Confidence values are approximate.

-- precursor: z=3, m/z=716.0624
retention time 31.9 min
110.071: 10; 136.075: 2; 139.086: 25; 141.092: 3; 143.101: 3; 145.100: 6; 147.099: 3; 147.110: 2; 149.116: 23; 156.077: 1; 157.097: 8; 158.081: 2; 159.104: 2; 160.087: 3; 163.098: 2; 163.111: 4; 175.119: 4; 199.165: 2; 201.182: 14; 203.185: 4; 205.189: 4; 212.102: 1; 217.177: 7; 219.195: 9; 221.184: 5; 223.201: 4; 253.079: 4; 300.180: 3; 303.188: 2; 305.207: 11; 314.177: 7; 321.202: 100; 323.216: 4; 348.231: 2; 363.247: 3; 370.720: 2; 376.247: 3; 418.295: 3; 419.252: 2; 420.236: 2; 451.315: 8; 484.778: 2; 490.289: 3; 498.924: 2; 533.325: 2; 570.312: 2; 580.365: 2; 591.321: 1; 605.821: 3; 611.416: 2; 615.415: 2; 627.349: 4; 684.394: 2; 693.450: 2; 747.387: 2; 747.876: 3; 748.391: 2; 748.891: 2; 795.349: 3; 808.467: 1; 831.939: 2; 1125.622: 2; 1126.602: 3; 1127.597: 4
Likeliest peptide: [iTRAQ8plex]-NAHILDGNAQDLEK[iTRAQ8plex]
Assignment confidence: probable
Lower-ranked matches: none close
Mods: an iTRAQ 8-plex tag on the N-terminus and an iTRAQ 8-plex tag on K14 | Elemental formula: C78[13C]14H152N26[15N]2O30 | Precursor error: +0.7 ppm | Explained intensity: 14% | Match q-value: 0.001 | Protein match: Glucosamine-6-phosphate isomerase (C7M84_002318, A0A423TR93) | Position in protein: 33-46 | Neutral mass: 2145.165 Da
Marked peaks: 110.071 immonium H; 451.315 y1; 314.177 b3^2; 627.349 b3; 490.289 b2; 605.821 b9^2; 580.365 y2; 370.720 b4^2; 570.312 b8^2; 419.252 b1; 693.450 y3; 484.778 b6^2; 808.467 y4

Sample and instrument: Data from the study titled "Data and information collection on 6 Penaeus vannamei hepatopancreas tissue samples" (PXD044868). The sample originates from Penaeus vannamei. Recorded for this sample: material: hepatopancreas; treatment: white spot syndrome virus infection; time: 12 h post infection. Cleaved with trypsin. Instrument = Q Exactive HF.